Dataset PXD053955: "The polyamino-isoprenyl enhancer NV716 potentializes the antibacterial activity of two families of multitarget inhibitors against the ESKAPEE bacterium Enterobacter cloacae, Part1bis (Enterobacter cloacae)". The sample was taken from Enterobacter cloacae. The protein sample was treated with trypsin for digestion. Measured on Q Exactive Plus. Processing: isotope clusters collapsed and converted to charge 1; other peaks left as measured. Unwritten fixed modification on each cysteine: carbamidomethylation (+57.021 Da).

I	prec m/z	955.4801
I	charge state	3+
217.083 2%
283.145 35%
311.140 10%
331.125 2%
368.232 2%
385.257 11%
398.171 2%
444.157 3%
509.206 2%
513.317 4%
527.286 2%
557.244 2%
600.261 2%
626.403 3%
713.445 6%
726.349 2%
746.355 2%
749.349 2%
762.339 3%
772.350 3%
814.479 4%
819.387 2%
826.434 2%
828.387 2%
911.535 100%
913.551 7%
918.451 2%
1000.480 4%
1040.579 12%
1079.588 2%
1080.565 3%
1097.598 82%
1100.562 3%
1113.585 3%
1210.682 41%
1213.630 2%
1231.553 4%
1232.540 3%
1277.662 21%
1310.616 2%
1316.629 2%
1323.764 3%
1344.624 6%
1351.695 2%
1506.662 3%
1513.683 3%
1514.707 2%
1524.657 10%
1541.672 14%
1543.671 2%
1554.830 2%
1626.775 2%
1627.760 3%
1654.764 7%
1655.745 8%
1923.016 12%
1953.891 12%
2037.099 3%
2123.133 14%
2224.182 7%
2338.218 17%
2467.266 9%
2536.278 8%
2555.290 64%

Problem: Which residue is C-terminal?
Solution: Arginine (R).

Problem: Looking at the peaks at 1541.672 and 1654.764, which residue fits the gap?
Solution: For a gap of 113.092, the match is leucine or isoleucine (L/I), with residue mass 113.084.

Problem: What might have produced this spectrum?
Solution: YFSENTSIRPDCAIIGEPTSLQPIR
Confidence: high, 99%
Other possibilities: n/a

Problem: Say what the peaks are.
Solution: int SE at 217.08; a2 at 283.15; b2 at 311.14; int SEN at 331.13; y3-NH3 at 368.23; y3 at 385.26; b3 at 398.17; int PDCA at 444.16; b4-H2O at 509.21; y4 at 513.32; int PTSLQ at 527.29; int PDCAI at 557.24; y5 at 626.40; b13-H2O++ at 762.34; y7 at 814.48; y15-H2O++ at 826.43; y8 at 911.54; y9 at 1040.58; y10-H2O at 1079.59; y10-NH3 at 1080.57; y10 at 1097.60; y11 at 1210.68; y23++ at 1277.66; b11 at 1310.62; y12 at 1323.76; a13 at 1513.68; b13-NH3 at 1524.66; b13 at 1541.67; y14 at 1554.83; b14 at 1654.76; y17 at 1923.02; b17 at 1953.89; y19 at 2123.13; y20 at 2224.18; y21 at 2338.22; y22 at 2467.27; y23-H2O at 2536.28

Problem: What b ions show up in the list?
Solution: b2, b3, b11, b13, b14 and b17.

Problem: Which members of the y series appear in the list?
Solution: y3, y4, y5, y7, y8, y9, y10, y11, y12, y14, y17, y19, y20, y21, y22 and y23.

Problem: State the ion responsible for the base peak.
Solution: The ion y8 accounts for m/z 911.535: the last 8 residues (PTSLQPIR), charge 1+.